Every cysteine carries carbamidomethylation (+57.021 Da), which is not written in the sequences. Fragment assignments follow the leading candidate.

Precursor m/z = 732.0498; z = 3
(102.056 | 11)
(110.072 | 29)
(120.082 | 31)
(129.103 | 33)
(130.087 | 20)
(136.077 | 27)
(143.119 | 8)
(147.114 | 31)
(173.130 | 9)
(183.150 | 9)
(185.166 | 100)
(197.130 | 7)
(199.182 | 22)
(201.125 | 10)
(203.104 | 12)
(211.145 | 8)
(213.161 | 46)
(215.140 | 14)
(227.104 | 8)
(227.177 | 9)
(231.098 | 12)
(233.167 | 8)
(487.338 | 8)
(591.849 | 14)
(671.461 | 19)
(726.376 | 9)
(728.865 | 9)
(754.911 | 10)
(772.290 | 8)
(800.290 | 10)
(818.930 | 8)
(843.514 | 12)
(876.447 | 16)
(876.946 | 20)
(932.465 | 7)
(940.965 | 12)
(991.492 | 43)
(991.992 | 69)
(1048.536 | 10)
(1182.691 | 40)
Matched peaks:
y1	147.114
y4	487.338
y6	671.461
y8	843.514
y11	1182.691
y11^2	591.849
y15^2	818.930
y16^2	876.447
y17^2	940.965
y18^2	991.492
b2	213.161
y1-H2O	129.103
y1-NH3	130.087
a2	185.166
prec-NH3^3	726.376
int LT-H2O	197.130
int TE-CO	203.104
int LT	215.140
int PE	227.104
int TE	231.098
immonium E	102.056
immonium H	110.072
y16^2 M+1	876.946
y18^2 M+1	991.992
Hits:
- VLTEDEMGHPEIGDAIARLK, probable, 90%
Theoretical neutral mass: 2193.1100 Da
Error: +8.0 ppm
Matched intensity: 75%
Bonds covered: 9 of 19
Taxon: Homo sapiens
Observed mass: 2193.128 Da
Stretches of unproven order: V1-L2, E6-H9, P10-I12, G13-D14, A15-I16, A17-L19

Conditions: The sample analysed here came from Homo sapiens. Conditions of this sample: method: Q Exactive, LC-MS/MS. The proteins had been digested by trypsin. Fragmentation method: HCD.